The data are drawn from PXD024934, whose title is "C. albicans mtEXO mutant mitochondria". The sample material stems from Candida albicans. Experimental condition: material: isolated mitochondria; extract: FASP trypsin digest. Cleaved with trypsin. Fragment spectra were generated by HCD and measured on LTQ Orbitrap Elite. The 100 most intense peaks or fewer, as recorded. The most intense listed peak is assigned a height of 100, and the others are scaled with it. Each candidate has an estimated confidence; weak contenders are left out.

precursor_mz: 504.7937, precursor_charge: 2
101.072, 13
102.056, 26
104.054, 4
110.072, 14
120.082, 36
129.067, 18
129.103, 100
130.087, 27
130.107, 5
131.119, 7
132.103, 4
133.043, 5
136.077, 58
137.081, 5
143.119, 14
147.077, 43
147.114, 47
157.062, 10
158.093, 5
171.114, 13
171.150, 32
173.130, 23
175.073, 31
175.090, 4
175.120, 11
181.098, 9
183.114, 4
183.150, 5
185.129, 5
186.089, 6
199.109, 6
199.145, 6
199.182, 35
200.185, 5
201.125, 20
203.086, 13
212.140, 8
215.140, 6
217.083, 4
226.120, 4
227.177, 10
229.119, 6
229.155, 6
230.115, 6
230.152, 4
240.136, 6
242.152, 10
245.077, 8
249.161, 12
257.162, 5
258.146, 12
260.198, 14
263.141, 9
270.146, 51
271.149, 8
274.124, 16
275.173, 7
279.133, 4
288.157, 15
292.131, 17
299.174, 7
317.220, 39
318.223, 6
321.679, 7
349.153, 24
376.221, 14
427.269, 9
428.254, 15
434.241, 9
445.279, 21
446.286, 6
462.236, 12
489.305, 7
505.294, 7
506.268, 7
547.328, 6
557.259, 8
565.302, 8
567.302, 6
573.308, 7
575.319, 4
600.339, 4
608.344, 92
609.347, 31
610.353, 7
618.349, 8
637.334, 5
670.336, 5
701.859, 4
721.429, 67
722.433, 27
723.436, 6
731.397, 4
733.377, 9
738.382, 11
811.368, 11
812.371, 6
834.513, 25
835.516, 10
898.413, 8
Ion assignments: 147.11: y1, 260.20: y2, 317.22: y3, 445.28: y4, 608.34: y5, 721.43: y6, 834.51: y7, 175.07: b2, 288.16: b3, 129.10: y1-H2O, 130.09: y1-NH3, 427.27: y4-H2O, 428.25: y4-NH3, 157.06: b2-H2O, 270.15: b3-H2O, 147.08: a2, 299.17: internal-QGL, 349.15: internal-YQG, 462.24: internal-IYQG, 101.07: imm. Q, 136.08: imm. Y, 130.11: y1-H2O iso1, 137.08: imm. Y iso1, 271.15: b3-H2O iso1, 318.22: y3 iso1, 446.29: y4 iso1, 609.35: y5 iso1, 610.35: y5 iso2, 722.43: y6 iso1, 723.44: y6 iso2, 835.52: y7 iso1
Candidates:
#1 SSLIYQGLK	very strong, 99%
Mods: none
Chemical formula: C46H77N11O14
Precursor mass error: +7.6 ppm
Protein match: Pantoate--beta-alanine ligase (PAN6, A0A1D8PS97)
Protein positions: 221-229
Organism: Candida albicans
Precursor neutral mass: 1007.573 Da